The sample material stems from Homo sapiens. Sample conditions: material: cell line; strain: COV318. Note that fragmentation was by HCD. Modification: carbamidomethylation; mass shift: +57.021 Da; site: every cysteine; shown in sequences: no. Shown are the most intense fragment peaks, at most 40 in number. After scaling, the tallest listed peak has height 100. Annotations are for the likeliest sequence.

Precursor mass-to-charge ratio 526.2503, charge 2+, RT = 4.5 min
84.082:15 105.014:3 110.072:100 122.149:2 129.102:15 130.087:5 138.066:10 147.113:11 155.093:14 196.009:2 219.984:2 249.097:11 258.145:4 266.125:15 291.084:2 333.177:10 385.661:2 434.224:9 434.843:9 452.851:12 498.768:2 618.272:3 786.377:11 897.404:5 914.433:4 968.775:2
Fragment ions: y1 (147.113) | y3 (333.177) | y4 (434.224) | y7 (786.377) | y8 (914.433) | b2 (266.125) | b5 (618.272) | y1-H2O (129.102) | y1-NH3 (130.087) | y2-H2O (258.145) | y8-NH3 (897.404) | b2-NH3 (249.097) | imm. K-NH3 (84.082) | imm. H (110.072)
Peptide matches:
* HQNTHTGEK | 99%
Modifications: none
Error: +1.7 ppm
Matched intensity: 77%
Measured neutral mass: 1050.486 Da